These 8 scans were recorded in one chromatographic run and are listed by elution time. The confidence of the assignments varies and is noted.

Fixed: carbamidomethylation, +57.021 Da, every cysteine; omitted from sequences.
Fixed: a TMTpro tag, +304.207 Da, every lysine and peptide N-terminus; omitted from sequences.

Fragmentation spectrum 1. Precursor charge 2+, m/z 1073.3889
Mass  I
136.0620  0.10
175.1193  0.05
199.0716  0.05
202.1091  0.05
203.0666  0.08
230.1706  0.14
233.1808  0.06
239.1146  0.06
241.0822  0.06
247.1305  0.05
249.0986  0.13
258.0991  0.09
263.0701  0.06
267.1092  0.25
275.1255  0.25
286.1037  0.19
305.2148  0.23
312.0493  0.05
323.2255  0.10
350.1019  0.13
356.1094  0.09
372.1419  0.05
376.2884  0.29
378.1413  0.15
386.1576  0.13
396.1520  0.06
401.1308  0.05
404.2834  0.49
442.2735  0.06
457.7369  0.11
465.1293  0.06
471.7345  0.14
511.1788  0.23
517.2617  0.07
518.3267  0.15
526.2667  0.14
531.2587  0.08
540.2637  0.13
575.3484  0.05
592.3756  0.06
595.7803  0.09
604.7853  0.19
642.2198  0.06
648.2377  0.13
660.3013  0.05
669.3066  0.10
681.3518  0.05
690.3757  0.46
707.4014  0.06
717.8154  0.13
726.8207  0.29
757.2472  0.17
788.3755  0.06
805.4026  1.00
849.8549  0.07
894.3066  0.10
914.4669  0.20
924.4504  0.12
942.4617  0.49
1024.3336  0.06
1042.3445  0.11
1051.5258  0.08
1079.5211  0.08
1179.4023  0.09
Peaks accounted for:
b1 +V	404.2834
b2 +N	518.3267
b3 +G	575.3484
b4 +D	690.3757
b5 +D	805.4026
b6 +H	942.4617
b7 +H	1079.5211
b7^2	540.2637
b8^2 +E	604.7853
b9^2 +E	669.3066
b10^2 +D	726.8207
b12^2 +MD	849.8549
y2-H3PO4	203.0666
y3-H3PO4	350.1019
y4-H3PO4	465.1293
b5-NH3	788.3755
b6-H2O	924.4504
b7-H2O^2	531.2587
b8-H2O^2	595.7803
b9-H2O^2	660.3013
b10-H2O^2	717.8154
a1	376.2884
a6	914.4669
a7	1051.5258
int HE-CO	239.1146
int HH-CO	247.1305
int HE-H2O	249.0986
int DM(+15.99)	263.0701
int HE	267.1092
int HH	275.1255
int HEE-H2O	378.1413
int HEE	396.1520
int HEED	511.1788
whole tag	305.2148
Peptide: VNGDDHHEEDMDM(+15.99)S(+79.97)D
Confidence: 0.99
Modifications: oxidation on M13 and phosphorylation on S14 | Share of listed intensity explained: 70% | Precursor neutral mass: 2144.763 Da | Order taken from the database: M11-D12, M13-D15

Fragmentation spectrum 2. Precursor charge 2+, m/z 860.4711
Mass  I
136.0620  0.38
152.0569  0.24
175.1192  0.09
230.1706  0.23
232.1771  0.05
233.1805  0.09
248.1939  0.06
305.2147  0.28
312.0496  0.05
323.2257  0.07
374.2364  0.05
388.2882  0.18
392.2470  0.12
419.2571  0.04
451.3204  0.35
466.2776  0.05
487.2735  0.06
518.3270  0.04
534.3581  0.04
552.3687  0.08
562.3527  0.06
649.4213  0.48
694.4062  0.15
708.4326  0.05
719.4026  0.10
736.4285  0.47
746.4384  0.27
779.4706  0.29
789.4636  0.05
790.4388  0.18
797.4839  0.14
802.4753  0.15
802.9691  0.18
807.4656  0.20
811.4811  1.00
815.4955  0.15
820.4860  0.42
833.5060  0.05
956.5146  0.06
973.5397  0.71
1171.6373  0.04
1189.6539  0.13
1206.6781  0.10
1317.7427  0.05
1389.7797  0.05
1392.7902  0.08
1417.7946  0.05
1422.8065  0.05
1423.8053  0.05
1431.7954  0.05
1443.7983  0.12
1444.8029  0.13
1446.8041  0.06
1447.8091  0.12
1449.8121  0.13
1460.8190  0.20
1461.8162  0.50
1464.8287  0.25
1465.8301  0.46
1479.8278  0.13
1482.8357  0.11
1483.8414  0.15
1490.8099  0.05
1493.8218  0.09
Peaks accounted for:
y1 +K	451.3204
y2 +T	552.3687
y3 +P	649.4213
b1 +S	392.2470
b4 +STR	736.4285
b5 +A	807.4656
y2-H2O	534.3581
y5-H3PO4	815.4955
b4-NH3	719.4026
b5-NH3	790.4388
b7-H3PO4	973.5397
b7-H3PO4^2	487.2735
b9-H3PO4	1171.6373
a4	708.4326
a5	779.4706
precursor-H3PO4^2	811.4811
whole tag	305.2147
Peptide: SSTRAPS(+79.97)PTK
Confidence: 0.99
Modifications: phosphorylation on S7 | Share of listed intensity explained: 42% | Precursor neutral mass: 1718.928 Da | Order taken from the database: S2-R4, P6-S7

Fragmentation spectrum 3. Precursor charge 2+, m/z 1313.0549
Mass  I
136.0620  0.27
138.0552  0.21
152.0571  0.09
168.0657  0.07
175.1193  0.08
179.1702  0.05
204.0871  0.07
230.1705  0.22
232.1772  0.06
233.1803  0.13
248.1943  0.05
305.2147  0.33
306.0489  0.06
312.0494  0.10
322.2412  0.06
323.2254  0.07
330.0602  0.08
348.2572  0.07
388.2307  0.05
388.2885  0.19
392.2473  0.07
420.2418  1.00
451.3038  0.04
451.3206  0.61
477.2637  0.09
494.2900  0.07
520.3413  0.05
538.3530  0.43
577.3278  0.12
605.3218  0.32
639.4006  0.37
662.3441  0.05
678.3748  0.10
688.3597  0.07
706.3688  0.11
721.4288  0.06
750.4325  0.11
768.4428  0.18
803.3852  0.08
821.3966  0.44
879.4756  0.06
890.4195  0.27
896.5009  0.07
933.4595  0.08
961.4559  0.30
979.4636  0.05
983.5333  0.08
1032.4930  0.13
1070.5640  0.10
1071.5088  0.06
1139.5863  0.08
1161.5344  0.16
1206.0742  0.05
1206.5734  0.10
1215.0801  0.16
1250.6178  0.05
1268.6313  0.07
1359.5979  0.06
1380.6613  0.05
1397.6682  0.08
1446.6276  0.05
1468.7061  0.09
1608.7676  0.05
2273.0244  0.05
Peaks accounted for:
y1 +K	451.3206
y2 +S	538.3530
y3 +T	639.4006
y4 +E	768.4428
y5 +Q	896.5009
y6 +S	983.5333
y7 +S	1070.5640
b1 +D	420.2418
b2 +G	477.2637
b3 +Q	605.3218
b4 +T	706.3688
b5 +D	821.3966
y2-H2O	520.3413
y4-H2O	750.4325
y5-NH3	879.4756
y8-H3PO4	1139.5863
y9-H3PO4	1268.6313
y10-H3PO4	1397.6682
y11-H3PO4	1468.7061
b4-H2O	688.3597
b5-H2O	803.3852
b6-H3PO4	890.4195
b7-H3PO4	961.4559
b8-H3PO4	1032.4930
b9-H3PO4	1161.5344
a1	392.2473
a3	577.3278
a4	678.3748
whole tag	305.2147
Peptide: DGQTDS(+79.97)AAEES(+79.97)SSQETSK
Confidence: 0.85
Modifications: phosphorylation on S6 and phosphorylation on S11 | Share of listed intensity explained: 67% | Precursor neutral mass: 2624.095 Da | Order taken from the database: S6-S11

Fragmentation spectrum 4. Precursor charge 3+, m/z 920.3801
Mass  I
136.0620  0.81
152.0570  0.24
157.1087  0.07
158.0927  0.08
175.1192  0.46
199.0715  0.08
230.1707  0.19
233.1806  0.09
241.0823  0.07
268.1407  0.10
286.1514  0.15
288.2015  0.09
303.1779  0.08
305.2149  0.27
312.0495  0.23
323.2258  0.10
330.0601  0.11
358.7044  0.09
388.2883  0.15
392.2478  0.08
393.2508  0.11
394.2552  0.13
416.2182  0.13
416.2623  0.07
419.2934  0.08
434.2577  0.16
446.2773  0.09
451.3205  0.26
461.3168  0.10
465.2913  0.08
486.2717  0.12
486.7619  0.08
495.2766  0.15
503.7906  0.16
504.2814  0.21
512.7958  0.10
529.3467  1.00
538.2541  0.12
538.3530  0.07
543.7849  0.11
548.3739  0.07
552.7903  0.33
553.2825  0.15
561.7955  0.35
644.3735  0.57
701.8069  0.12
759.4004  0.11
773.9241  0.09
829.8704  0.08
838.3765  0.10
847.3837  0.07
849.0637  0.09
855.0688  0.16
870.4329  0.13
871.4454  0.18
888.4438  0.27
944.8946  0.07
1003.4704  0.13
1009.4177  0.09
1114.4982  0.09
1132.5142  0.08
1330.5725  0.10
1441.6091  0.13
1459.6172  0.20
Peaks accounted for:
y1 +R	175.1192
y2 +Q	303.1779
y3 +L	416.2623
y4 +L	529.3467
y5 +D	644.3735
y6 +D	759.4004
y7 +E	888.4438
y8 +D	1003.4704
y9 +E	1132.5142
b1 +R	461.3168
y1-H2O	157.1087
y1-NH3	158.0927
y2-NH3	286.1514
y7-H2O	870.4329
y9-H2O	1114.4982
y11-H3PO4	1330.5725
y12-H3PO4	1459.6172
b6-H3PO4^2	495.2766
b7-H3PO4^2	552.7903
whole tag	305.2149
Peptide: RRTS(+79.97)SDDES(+79.97)EEDEDDLLQR
Confidence: 0.50
Alternatives: RRTSS(+79.97)DDES(+79.97)EEDEDDLLQR (0.20); RRT(+79.97)SSDDES(+79.97)EEDEDDLLQR (0.15)
Precursor neutral mass: 2758.118 Da

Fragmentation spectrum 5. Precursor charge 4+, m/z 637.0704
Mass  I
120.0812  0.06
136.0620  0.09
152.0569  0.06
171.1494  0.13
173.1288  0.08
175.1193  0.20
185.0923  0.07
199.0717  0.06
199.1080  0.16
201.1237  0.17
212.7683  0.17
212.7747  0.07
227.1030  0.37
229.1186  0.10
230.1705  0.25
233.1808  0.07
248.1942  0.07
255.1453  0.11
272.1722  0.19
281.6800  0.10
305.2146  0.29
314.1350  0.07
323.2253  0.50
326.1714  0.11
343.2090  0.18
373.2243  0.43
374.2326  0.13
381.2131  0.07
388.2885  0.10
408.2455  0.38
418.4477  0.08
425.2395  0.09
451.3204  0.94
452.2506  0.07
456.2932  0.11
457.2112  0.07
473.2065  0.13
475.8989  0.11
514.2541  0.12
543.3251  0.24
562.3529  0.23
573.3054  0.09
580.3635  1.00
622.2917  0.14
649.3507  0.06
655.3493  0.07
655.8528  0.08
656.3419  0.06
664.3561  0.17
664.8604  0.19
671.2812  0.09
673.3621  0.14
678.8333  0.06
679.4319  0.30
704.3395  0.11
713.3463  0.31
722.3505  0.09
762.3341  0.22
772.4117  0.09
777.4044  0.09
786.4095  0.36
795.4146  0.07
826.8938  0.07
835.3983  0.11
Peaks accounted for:
y1 +K	451.3204
y2 +E	580.3635
y3 +V	679.4319
b8^2	671.2812
y2-H2O	562.3529
y2-H2O^2	281.6800
b6-H3PO4^2	514.2541
b8-H3PO4^2	622.2917
b9-H3PO4^2	678.8333
b10-H3PO4^2	722.3505
b10-H2O^2	762.3341
b12-H3PO4^2	835.3983
int SPE	314.1350
int PEV	326.1714
int PEVV	425.2395
whole tag	305.2146
Peptide: S(+79.97)SRRSS(+79.97)SELSPEVVEK
Confidence: 0.30
Alternatives: S(+79.97)S(+79.97)RRSSSELSPEVVEK (0.20); S(+79.97)SRRS(+79.97)SSELSPEVVEK (0.20); SS(+79.97)RRSS(+79.97)SELSPEVVEK (0.10)
Precursor neutral mass: 2544.252 Da

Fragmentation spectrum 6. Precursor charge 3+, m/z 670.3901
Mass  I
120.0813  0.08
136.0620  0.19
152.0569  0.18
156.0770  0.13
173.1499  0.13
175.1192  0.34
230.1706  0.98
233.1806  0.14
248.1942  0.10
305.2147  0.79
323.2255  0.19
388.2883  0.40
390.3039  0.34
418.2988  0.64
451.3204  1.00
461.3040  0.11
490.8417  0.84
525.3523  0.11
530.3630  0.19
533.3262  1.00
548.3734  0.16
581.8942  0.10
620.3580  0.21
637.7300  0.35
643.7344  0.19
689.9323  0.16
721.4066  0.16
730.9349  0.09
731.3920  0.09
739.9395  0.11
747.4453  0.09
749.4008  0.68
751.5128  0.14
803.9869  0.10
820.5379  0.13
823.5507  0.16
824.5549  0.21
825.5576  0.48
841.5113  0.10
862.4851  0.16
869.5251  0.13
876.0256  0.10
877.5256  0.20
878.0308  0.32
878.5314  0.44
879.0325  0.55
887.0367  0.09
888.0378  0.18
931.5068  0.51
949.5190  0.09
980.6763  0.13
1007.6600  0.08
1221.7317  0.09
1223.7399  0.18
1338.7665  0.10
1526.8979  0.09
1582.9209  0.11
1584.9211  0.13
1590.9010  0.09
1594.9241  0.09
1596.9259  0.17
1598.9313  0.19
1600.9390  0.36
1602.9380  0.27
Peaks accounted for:
y1 +K	451.3204
y3 +PK	980.6763
y3^2	490.8417
b1 +I	418.2988
b2 +D	533.3262
b3 +S	620.3580
b4 +E	749.4008
b5 +I	862.4851
y4-H3PO4^2	525.3523
y5-H3PO4^2	581.8942
y7-H3PO4^2	689.9323
y8-H3PO4^2	747.4453
b4-H2O	731.3920
b6-H3PO4	931.5068
b8-H3PO4^2	730.9349
a1	390.3039
a4	721.4066
precursor-H3PO4^3	637.7300
whole tag	305.2147
Peptide: IDSEIS(+79.97)PKK
Confidence: 0.99
Modifications: phosphorylation on S6 | Share of listed intensity explained: 45% | Precursor neutral mass: 2008.148 Da | Order taken from the database: P7-K8

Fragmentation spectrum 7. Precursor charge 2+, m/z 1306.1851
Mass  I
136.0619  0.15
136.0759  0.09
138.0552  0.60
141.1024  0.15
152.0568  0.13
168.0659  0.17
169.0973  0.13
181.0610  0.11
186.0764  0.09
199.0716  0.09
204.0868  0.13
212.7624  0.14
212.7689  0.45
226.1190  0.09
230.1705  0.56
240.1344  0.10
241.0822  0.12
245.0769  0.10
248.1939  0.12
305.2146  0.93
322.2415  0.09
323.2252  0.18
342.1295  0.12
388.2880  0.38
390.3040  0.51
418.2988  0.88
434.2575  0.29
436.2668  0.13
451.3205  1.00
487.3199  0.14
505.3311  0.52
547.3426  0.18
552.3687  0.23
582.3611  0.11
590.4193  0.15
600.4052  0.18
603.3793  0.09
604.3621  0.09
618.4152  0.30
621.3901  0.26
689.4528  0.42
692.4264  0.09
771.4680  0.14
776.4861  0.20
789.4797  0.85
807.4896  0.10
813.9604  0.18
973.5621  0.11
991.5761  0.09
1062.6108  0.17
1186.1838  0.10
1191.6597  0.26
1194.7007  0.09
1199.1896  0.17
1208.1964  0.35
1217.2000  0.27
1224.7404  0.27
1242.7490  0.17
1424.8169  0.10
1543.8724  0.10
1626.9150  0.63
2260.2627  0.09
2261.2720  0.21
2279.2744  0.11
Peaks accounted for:
y1 +K	451.3205
y2 +T	552.3687
b1 +I	418.2988
b2 +S	505.3311
b3 +L	618.4152
b4 +A	689.4528
b5 +S	776.4861
b7 +SQ	991.5761
b8 +A	1062.6108
b9 +E	1191.6597
b12 +PVR	1543.8724
y3-H3PO4	621.3901
y4-H3PO4	692.4264
y5-H3PO4	789.4797
b2-H2O	487.3199
b3-H2O	600.4052
b7-H2O	973.5621
b13-H3PO4	1626.9150
b13-H3PO4^2	813.9604
a1	390.3040
a3	590.4193
int PA-CO	141.1024
int PA	169.0973
whole tag	305.2146
Peptide: ISLASSQAEPVRT(+79.97)PAS(+79.97)TK
Confidence: 0.85
Modifications: phosphorylation on T13 and phosphorylation on S16 | Share of listed intensity explained: 55% | Precursor neutral mass: 2610.356 Da | Order taken from the database: S6-Q7, P10-R12, T13-S16

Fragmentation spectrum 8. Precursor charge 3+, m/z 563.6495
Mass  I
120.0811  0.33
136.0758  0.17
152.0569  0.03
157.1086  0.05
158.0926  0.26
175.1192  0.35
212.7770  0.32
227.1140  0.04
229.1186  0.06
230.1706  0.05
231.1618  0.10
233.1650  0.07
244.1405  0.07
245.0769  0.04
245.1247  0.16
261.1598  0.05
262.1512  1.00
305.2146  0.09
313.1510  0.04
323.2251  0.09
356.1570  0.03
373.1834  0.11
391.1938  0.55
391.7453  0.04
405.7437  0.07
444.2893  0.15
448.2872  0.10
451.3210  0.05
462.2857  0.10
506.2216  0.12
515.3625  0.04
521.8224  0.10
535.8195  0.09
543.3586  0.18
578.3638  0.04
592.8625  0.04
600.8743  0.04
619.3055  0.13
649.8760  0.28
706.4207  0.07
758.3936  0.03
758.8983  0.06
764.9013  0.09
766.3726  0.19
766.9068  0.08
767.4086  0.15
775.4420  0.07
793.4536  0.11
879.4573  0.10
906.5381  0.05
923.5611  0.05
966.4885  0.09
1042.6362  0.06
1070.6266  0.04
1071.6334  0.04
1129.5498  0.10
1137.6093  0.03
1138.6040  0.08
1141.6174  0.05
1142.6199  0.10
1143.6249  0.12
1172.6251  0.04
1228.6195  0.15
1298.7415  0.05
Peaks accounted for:
y1 +R	175.1192
y2 +S	262.1512
y3 +E	391.1938
y4 +D	506.2216
y5 +L	619.3055
y6 +F	766.3726
y7 +L	879.4573
y8 +S	966.4885
y9 +Y	1129.5498
y10 +V	1228.6195
b1^2 +R	231.1618
b4^2 +VYS	405.7437
b5 +L	923.5611
b5^2	462.2857
b6 +F	1070.6266
b6^2	535.8195
b8 +LD	1298.7415
b8^2	649.8760
y1-H2O	157.1086
y1-NH3	158.0926
y2-H2O	244.1405
y2-NH3	245.1247
y3-H2O	373.1834
b2-NH3	543.3586
b3-NH3	706.4207
b4-NH3	793.4536
b5-NH3	906.5381
a6	1042.6362
int LD	229.1186
int LF-CO	233.1650
int DE	245.0769
int LF	261.1598
imm. F	120.0811
imm. Y	136.0758
whole tag	305.2146
b6 iso1	1071.6334
Peptide: RVYSLFLDESR
Confidence: 0.99
Modifications: only the fixed ones | Share of listed intensity explained: 72% | Precursor neutral mass: 1687.927 Da | Order taken from the database: none

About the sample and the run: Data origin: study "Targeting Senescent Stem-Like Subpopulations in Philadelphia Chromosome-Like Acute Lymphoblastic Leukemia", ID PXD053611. Sample source (organism): Mus musculus. Sample conditions: run type: fraction series; material: leukemia cells from xenograft; health: CRLF2-rearranged Ph-like B-cell acute lymphoblastic leukemia; treatment: ruxolitinib in vivo; extract: TiO2 phosphopeptide enrichment; mixed channels: ruxolitinib 0, 3, 7, 28, 56 days in two xenograft models; fraction: 4. The sample was digested using trypsin. How were the spectra acquired? On Q Exactive HF, using HCD.